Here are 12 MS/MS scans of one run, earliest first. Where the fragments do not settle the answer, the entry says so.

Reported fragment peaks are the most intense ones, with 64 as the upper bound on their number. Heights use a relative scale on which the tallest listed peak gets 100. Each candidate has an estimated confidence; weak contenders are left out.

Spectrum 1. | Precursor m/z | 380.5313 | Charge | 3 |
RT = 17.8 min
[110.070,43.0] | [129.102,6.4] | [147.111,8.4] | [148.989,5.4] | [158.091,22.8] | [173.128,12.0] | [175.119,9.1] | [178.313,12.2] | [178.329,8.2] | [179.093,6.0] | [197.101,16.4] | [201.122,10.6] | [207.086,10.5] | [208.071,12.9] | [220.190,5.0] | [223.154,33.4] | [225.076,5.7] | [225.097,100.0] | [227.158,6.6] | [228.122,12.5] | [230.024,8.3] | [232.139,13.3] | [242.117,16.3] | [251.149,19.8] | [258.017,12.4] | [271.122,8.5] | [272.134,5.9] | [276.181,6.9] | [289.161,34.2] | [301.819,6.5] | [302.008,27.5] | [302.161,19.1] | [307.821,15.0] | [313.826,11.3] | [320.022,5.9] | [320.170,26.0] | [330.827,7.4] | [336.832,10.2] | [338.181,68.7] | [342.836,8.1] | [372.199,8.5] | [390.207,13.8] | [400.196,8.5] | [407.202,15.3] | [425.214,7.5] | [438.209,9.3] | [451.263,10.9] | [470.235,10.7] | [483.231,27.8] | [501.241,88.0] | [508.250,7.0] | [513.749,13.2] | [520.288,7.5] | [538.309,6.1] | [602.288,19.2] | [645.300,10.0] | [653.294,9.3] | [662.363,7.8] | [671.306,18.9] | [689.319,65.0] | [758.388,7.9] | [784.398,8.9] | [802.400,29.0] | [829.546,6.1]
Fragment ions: y(1) +R 175.119; y(2) +G 232.139; y(3) +G 289.161; y(4) +T 390.207; y(6) +T[-18.0106]E 602.288; y(7) +S 689.319; y(8) +I 802.400; y(9)(2+) +H 470.235; y(9)(3+) 313.826; y(10)(2+) +S 513.749; y(10)(3+) 342.836; b(2) +LS 201.122; b(3) +H 338.181; b(4) +I 451.263; b(10)(2+) 483.231; y(1)-17 158.091; y(3)-17 272.134; y(4)-18 372.199; y(5)-18 501.241; y(7)-18 671.306; y(8)-18 784.398; b(3)-18 320.170; b(5)-18 520.288; b(6)-18(2+) 302.161; a(2) 173.128; internal SH-28 197.101; internal SH-18 207.086; internal HI-28 223.154; internal SH 225.097; internal HI 251.149; internal SHIS 425.214; H immonium 110.070
Best candidate: LSHIST[-18.0106]ETGGR
Confidence in the match: favoured, 65%
Other contenders: LSHISTE[-18.0106]TGGR (outside chance, 20%); something unlisted (outside chance, 15%)

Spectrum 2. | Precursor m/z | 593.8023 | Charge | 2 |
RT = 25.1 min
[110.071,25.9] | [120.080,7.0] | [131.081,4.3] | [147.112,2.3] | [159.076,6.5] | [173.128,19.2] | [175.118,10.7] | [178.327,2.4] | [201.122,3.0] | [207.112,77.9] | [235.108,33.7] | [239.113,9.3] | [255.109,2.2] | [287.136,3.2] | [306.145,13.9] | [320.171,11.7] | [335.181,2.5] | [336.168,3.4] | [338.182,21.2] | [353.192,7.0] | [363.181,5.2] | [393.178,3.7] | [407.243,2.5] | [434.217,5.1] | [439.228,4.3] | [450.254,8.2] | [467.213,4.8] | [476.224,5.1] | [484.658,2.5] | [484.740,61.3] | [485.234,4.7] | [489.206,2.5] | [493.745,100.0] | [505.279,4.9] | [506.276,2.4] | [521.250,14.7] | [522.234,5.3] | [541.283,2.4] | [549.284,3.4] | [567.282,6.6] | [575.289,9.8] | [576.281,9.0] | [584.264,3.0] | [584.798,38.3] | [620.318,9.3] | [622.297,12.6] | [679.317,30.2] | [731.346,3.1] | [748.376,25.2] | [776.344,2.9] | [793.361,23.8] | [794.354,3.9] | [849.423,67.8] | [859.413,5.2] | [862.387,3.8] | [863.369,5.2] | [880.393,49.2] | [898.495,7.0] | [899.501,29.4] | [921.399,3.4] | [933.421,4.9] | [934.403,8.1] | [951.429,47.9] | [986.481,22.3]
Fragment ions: y(1) +R 175.118; y(4) +VMT 506.276; y(5) +N 620.318; y(6) +Q 748.376; y(7) +T 849.423; y(8) +H 986.481; y(8)(2+) 493.745; b(2) +SI 201.122; b(3) +H 338.182; b(4) +T 439.228; b(5) +Q 567.282; y(6)-17 731.346; y(8)-18(2+) 484.740; y(8)-17(2+) 485.234; y(9)-18(2+) 541.283; b(3)-18 320.171; a(2) 173.128; p-18(2+) 584.798; internal HT 239.113; H immonium 110.071
Best candidate: SIHTQNVMTR
Confidence in the match: secure, 99%
Other contenders: none

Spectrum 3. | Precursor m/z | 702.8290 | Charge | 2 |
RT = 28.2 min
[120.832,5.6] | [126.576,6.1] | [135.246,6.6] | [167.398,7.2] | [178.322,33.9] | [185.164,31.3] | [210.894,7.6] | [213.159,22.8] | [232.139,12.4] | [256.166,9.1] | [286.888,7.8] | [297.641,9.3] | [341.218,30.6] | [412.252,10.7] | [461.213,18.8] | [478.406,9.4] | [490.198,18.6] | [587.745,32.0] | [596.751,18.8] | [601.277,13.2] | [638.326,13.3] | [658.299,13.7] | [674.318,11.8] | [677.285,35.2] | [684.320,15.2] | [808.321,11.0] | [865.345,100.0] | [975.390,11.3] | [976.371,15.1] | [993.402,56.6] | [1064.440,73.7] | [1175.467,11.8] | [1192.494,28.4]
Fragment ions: y(2) +GR 232.139; y(4) +ND 461.213; y(6) +TD 677.285; y(7) +M 808.321; y(8) +G 865.345; y(9) +Q 993.402; y(10) +A 1064.440; y(11) +Q 1192.494; y(11)(2+) 596.751; b(2) +VL 213.159; b(3) +Q 341.218; b(4) +A 412.252; y(9)-18 975.390; y(9)-17 976.371; y(11)-17 1175.467; y(11)-18(2+) 587.745; a(2) 185.164
Best candidate: VLQAQGMTDNDGR
Confidence in the match: secure, 99%
Other contenders: none

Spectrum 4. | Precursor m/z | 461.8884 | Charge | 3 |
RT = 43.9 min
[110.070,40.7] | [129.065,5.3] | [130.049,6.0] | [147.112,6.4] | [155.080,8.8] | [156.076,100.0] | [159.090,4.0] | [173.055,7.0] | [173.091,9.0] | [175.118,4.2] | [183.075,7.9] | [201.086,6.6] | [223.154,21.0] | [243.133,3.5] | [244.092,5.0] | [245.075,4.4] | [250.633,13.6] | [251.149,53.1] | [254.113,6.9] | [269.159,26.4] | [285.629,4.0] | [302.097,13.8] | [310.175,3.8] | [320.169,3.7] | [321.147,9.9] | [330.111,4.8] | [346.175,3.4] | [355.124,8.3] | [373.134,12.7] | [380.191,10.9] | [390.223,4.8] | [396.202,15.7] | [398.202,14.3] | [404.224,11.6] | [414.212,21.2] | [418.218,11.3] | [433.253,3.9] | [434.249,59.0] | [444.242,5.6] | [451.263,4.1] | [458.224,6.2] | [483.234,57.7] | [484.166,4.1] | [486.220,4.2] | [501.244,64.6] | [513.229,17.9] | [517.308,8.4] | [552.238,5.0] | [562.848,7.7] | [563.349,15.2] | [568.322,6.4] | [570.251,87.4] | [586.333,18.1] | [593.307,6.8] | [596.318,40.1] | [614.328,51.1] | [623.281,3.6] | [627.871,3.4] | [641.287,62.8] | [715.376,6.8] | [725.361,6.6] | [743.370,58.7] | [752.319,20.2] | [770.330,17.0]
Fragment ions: y(1) +H 156.076; y(2) +I 269.159; y(3) +E 398.202; y(4) +D 513.229; y(5) +G 570.251; y(5)(2+) 285.629; y(6) +A 641.287; y(6)(2+) 321.147; y(7) +E 770.330; b(2) +HL 251.149; b(3) +Y 414.212; b(4) +S 501.244; b(5) +L 614.328; b(6) +E 743.370; y(3)-18 380.191; y(5)-18 552.238; y(6)-18 623.281; y(7)-18 752.319; b(3)-18 396.202; b(4)-18 483.234; b(5)-18 596.318; b(6)-18 725.361; a(2) 223.154; a(5) 586.333; a(6) 715.376; internal AG 129.065; internal GD 173.055; internal EA-28 173.091; internal EA-18 183.075; internal EA 201.086; internal LE 243.133; internal AGD 244.092; internal DE 245.075; internal GDE 302.097; internal EAGD 373.134; H immonium 110.070
Best candidate: HLYSLEAGDEIH
Confidence in the match: secure, 99%
Other contenders: none

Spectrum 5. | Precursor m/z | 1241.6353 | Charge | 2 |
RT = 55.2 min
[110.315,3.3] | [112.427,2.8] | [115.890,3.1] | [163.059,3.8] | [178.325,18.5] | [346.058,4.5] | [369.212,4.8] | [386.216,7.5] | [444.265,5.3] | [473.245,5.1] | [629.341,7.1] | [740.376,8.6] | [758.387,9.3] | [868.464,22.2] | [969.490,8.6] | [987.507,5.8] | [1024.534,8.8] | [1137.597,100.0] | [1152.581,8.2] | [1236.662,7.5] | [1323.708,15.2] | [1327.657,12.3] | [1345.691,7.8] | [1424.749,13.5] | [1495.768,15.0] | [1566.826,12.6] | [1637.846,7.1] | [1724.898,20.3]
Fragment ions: y(4) 386.216; y(5) +S 473.245; y(7) +GV 629.341; y(10) +PAA 868.464; y(13) +PAT 1137.597; y(14) +V 1236.662; y(15) +S 1323.708; y(16) +T 1424.749; y(17) +A 1495.768; y(18) +A 1566.826; y(19) +A 1637.846; y(20) +S 1724.898; b(8) 758.387; b(11) +SAA 987.507; b(15) 1345.691; b(8)-18 740.376; b(11)-18 969.490; b(15)-18 1327.657; internal VPAT 369.212
Best candidate: FAGGQPTVSAAATSVPATPAAGVSPGGR
Confidence in the match: probable, 90%
Other contenders: none

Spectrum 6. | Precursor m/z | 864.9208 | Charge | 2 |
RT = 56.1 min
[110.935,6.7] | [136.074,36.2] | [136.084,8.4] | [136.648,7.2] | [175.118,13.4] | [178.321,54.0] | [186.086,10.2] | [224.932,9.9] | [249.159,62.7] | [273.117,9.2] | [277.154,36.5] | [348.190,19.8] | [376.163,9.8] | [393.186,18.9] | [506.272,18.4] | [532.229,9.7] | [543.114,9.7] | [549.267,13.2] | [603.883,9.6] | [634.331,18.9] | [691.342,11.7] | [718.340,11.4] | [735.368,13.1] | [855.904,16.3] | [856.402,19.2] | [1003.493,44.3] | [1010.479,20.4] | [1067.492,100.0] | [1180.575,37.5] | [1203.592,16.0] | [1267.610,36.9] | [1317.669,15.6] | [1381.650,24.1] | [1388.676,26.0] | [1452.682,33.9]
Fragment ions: y(1) +R 175.118; y(2) +W[+31.9898] 393.186; y(3) +I 506.272; y(4) +Q 634.331; y(5) +T 735.368; y(7) +M[+15.9949]Q 1010.479; y(8) +G 1067.492; y(9) +L 1180.575; y(10) +S 1267.610; y(11) +N 1381.650; y(12) +A 1452.682; b(2) +YI 277.154; b(3) +A 348.190; b(5) +NS 549.267; y(2)-17 376.163; y(5)-17 718.340; y(8)-64 1003.493; a(2) 249.159; p-18(2+) 855.904; p-17(2+) 856.402; internal AN 186.086; internal ANS 273.117; Y immonium 136.074
Best candidate: YIANSLGM[+15.9949]QTQIW[+31.9898]R
Confidence in the match: probable, 90%
Other contenders: none

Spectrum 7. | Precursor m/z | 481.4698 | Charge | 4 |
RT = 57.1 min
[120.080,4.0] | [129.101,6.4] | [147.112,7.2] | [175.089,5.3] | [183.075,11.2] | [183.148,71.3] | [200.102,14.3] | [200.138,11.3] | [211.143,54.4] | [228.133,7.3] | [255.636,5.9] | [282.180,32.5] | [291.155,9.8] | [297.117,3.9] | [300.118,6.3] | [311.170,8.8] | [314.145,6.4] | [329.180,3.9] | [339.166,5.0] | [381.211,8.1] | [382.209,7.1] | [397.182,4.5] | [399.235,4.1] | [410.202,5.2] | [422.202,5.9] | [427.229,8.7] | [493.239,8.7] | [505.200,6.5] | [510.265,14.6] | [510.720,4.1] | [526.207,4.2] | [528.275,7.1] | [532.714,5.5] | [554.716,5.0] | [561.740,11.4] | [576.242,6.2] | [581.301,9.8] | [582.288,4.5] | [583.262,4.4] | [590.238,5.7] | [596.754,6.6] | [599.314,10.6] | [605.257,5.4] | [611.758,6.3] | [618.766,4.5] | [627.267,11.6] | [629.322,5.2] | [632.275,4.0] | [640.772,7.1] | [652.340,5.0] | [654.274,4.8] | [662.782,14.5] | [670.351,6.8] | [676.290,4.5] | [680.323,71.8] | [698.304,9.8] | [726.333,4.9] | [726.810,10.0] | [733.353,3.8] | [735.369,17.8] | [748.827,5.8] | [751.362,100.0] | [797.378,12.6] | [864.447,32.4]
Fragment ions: y(1) +K 147.112; y(9)(2+) 505.200; y(10)(2+) +L 561.740; y(11)(2+) +M 627.267; y(12)(2+) +A 662.782; y(13)(2+) +A 698.304; y(14)(2+) +T 748.827; b(2) +AQ 200.102; b(4) +GG 314.145; b(5) +L 427.229; b(6) +T 528.275; b(7) +A 599.314; b(8) +A 670.351; y(1)-18 129.101; y(12)-17(2+) 654.274; b(2)-17 183.075; b(4)-17 297.117; b(5)-17 410.202; b(6)-18 510.265; b(7)-18 581.301; b(7)-17 582.288; b(8)-18 652.340; a(5) 399.235; internal GGL 228.133; internal GGLT 329.180
Best candidate: AQGGLTAAMLANAAPQEQK with an iron(III) ion in place of three protons (+52.911 Da); the site is not settled
Confidence in the match: probable, 90%
Other contenders: none

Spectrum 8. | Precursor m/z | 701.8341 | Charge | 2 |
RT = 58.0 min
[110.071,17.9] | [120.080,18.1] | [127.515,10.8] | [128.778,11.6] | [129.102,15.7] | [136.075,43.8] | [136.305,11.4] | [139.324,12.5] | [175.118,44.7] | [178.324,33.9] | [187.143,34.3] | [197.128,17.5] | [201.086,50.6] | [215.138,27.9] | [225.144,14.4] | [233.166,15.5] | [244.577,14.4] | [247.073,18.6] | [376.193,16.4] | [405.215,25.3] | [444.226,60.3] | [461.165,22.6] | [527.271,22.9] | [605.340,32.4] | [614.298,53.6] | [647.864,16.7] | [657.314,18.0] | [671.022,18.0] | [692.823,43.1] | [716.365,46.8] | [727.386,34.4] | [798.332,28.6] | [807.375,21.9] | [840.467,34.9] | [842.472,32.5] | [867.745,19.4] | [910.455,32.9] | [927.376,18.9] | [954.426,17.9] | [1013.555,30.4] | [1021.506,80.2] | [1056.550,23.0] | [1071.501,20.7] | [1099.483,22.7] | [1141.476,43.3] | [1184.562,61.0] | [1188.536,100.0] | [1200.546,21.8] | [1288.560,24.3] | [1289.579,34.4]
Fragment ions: y(7) 798.332; y(8) +R 954.426; y(10) +SF 1188.536; y(11) +T 1289.579; b(2) +IT 215.138; b(5) +SFR 605.340; b(9) 1021.506; b(10) +Y 1184.562; b(11)(2+) +E 657.314; y(2)-18 201.086; b(2)-18 197.128; a(2) 187.143; p-18(2+) 692.823; F immonium 120.080; Y immonium 136.075
Best candidate: ITSFRPGFDYEA
Confidence in the match: secure, 99%
Other contenders: none

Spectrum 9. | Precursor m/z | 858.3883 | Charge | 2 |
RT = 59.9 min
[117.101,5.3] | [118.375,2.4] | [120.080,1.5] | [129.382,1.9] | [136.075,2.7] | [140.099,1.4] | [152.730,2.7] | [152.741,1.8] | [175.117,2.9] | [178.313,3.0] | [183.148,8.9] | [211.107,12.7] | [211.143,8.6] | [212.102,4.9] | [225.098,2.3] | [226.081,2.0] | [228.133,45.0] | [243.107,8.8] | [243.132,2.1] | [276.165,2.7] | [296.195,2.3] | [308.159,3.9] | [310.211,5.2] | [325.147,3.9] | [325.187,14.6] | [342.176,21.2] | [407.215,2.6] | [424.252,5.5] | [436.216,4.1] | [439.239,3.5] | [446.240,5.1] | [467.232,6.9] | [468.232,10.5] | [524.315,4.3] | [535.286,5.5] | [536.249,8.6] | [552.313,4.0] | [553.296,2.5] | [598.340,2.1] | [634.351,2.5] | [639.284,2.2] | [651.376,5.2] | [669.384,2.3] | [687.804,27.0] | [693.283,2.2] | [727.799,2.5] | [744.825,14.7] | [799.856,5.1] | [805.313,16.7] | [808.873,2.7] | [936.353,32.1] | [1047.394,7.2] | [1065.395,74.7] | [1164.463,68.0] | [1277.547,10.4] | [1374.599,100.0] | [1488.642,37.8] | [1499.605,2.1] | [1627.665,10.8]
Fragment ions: y(1) +R 175.117; y(2) +T 276.165; y(4) +EM 536.249; y(7) +D[-18.0106]GD 805.313; y(8) +M 936.353; y(9) +E 1065.395; y(10) +V 1164.463; y(11) +I 1277.547; y(12) +P 1374.599; y(12)(2+) 687.804; y(13) +N 1488.642; y(13)(2+) 744.825; b(2) +VQ 228.133; b(3) +N 342.176; b(5) +PI 552.313; b(6) +V 651.376; y(9)-18 1047.394; y(14)-18(2+) 799.856; b(2)-17 211.107; b(3)-17 325.147; b(5)-17 535.286; b(6)-17 634.351; a(5) 524.315; internal PI-28 183.148; internal PI 211.143; internal NP 212.102; internal QN 243.107; internal PIV 310.211; internal NPI 325.187; internal NPIV 424.252
Best candidate: VQNPIVEMD[-18.0106]GDEMTR
Confidence in the match: uncertain, 45%
Other contenders: VQNPIVEMDGD[-18.0106]EMTR (uncertain, 45%)

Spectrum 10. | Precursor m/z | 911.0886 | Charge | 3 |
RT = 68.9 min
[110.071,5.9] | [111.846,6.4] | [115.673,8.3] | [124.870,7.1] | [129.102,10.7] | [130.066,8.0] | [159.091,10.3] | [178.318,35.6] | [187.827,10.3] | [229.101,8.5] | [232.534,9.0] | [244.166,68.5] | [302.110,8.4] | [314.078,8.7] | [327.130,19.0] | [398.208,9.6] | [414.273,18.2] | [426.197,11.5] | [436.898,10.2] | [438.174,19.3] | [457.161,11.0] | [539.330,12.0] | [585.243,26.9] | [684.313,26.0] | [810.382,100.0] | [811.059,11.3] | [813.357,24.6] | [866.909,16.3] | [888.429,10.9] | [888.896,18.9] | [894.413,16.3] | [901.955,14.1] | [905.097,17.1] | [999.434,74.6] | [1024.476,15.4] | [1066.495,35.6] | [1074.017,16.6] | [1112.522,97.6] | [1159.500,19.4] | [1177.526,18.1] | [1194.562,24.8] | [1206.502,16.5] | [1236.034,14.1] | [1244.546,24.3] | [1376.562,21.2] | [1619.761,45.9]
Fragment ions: y(2) +PK 244.166; y(4) +VA 414.273; y(7) +HC[+125.0477]D 894.413; y(9) +TA 1066.495; y(10) +Q 1194.562; y(14) 1619.761; y(14)(2+) 810.382; y(15)(2+) +I 866.909; y(17)(2+) +EW 1024.476; y(18)(2+) +V 1074.017; y(20)(3+) +HF 811.059; b(4) 438.174; b(5) +F 585.243; b(6) +V 684.313; b(7) +E 813.357; b(8) +W 999.434; b(9) +I 1112.522; b(19)(2+) 1159.500; b(21)(2+) +VA 1244.546; y(1)-18 129.102; y(10)-17 1177.526; b(21)-17(2+) 1236.034; p-18(3+) 905.097; internal PN[+0.9840]N 327.130; internal PN[+0.9840]NV 426.197; H immonium 110.071; W immonium 159.091
Best candidate: NADHFVEWIPN[+0.9840]NVQTAHC[+125.0477]DVAPK
Confidence in the match: uncertain, 55%
Other contenders: NADHFVEWIPNN[+0.9840]VQTAHC[+125.0477]DVAPK (uncertain, 40%)

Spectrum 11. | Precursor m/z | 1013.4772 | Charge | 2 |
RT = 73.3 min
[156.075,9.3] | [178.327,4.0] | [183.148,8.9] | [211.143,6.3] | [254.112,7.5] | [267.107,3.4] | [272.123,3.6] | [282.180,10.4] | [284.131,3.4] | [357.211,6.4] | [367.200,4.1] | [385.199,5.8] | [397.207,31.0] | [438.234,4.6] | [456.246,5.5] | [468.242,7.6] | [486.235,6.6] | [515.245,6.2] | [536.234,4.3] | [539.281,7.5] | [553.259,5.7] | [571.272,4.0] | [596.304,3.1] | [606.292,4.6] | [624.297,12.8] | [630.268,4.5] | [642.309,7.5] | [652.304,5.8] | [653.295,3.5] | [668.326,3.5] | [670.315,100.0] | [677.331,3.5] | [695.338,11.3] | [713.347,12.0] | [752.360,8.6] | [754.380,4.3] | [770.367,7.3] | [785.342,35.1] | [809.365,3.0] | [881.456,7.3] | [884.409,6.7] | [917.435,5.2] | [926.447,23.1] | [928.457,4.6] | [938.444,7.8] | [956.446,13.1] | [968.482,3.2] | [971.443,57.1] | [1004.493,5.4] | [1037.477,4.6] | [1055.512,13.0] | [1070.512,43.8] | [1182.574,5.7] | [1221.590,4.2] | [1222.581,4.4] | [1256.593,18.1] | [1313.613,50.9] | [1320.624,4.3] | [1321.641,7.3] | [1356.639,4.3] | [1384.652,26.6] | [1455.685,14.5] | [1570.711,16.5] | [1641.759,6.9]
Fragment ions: y(1) +H 156.075; y(2) +Q 284.131; y(4) +TT 486.235; y(6) +PS 670.315; y(7) +D 785.342; y(8) +V 884.409; y(9) +S 971.443; y(10) +V 1070.512; y(11) +W 1256.593; y(12) +G 1313.613; y(13) +A 1384.652; y(14) +A 1455.685; y(15) +D 1570.711; y(18)(2+) +PLA 926.447; b(3) +SSP 272.123; b(5) +LA 456.246; b(6) +D 571.272; b(7) +A 642.309; b(8) +A 713.347; b(9) +G 770.367; b(10) +W 956.446; b(11) +V 1055.512; b(14) +SVD 1356.639; b(17) +PST 1641.759; y(2)-17 267.107; y(6)-18 652.304; y(6)-17 653.295; y(18)-18(2+) 917.435; b(3)-18 254.112; b(4)-18 367.200; b(5)-18 438.234; b(6)-18 553.259; b(7)-18 624.297; b(8)-18 695.338; b(9)-18 752.360; b(10)-18 938.444; a(10) 928.457; internal PL-28 183.148; internal PL 211.143; internal PLA 282.180; internal PLAD 397.207; internal PLADA 468.242; internal PSTTQ 515.245; internal PLADAA 539.281
Best candidate: SSPLADAAGWVSVDPSTTQH
Confidence in the match: secure, 99%
Other contenders: none

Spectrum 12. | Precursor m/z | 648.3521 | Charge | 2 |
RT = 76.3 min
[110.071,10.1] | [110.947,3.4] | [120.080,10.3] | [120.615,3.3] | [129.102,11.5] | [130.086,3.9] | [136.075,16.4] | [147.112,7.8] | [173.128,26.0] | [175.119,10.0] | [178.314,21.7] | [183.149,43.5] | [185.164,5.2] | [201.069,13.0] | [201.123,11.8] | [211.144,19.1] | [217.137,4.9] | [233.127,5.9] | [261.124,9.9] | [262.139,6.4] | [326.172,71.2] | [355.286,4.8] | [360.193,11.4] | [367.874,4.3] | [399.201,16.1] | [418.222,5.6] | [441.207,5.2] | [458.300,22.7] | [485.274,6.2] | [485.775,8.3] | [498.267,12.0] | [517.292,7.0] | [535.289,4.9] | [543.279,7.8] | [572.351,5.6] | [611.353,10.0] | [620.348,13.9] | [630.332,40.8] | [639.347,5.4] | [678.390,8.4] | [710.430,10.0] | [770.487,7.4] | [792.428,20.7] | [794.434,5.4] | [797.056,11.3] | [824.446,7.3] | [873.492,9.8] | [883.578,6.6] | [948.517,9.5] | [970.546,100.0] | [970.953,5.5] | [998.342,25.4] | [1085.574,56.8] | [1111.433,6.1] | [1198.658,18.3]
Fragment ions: y(1) +K 147.112; y(2) +D 262.139; y(3) +H 399.201; y(4) +V 498.267; y(5) +I 611.353; y(6) +V 710.430; y(7) +Y 873.492; y(8) +P 970.546; y(8)(2+) 485.775; y(9) +D 1085.574; y(9)(2+) 543.279; y(10) +L 1198.658; b(2) +PL 211.144; b(3) +D 326.172; y(1)-18 129.102; y(1)-17 130.086; a(2) 183.149; p-18(2+) 639.347; internal PY-28 233.127; internal PY 261.124; internal PYV 360.193; internal PYVIV 572.351; H immonium 110.071; Y immonium 136.075
Best candidate: PLDPYVIVHDK
Confidence in the match: secure, 99%
Other contenders: none

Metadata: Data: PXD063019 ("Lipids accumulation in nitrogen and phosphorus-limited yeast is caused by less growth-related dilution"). Species in the dataset: Yarrowia lipolytica and Rhodotorula toruloides. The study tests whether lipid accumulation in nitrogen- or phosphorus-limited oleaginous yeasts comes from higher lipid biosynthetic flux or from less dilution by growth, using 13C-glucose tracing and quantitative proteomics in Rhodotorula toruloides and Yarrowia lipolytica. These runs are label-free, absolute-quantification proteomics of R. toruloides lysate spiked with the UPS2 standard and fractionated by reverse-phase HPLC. Sample details: strain: IFO0880; material: cells; method: label-free data-dependent acquisition, Orbitrap Fusion Lumos. Digestion protease: trypsin. Fragmentation used: HCD.